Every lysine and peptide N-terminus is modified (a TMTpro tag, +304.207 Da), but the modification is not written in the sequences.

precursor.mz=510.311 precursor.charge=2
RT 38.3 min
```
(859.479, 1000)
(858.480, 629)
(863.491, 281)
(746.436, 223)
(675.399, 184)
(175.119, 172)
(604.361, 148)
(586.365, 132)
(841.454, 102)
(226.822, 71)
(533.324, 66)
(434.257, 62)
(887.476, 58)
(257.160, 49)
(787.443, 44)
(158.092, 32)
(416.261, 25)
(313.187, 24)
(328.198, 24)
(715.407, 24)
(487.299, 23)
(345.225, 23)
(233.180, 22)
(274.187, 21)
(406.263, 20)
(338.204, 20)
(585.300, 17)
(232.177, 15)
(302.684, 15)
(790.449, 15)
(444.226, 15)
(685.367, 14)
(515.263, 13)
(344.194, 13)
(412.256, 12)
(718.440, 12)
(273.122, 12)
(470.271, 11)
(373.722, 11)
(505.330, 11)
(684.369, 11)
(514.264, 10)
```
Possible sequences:
* EVAAAVR	confident, 99%
Calculated monoisotopic mass: 1018.6096 Da
Explained intensity: 34%
Bonds covered: 6 of 6
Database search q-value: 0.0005
Observed mass: 1018.607 Da
Stretches of unproven order: none
Fragment ions: b5 (746.44) | b4 (675.40) | y1 (175.12) | b3 (604.36) | y6 (586.37) | b2 (533.32) | b1 (434.26) | y2-NH3 (257.16) | y1-NH3 (158.09) | y4 (416.26) | int. VAAA (313.19) | y3-NH3 (328.20) | y5 (487.30) | y3 (345.23) | y2 (274.19) | a1 (406.26) | a5 (718.44) | y5-NH3 (470.27) | a2 (505.33)

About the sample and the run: The protease used was trypsin. These spectra were measured on Orbitrap Fusion Lumos.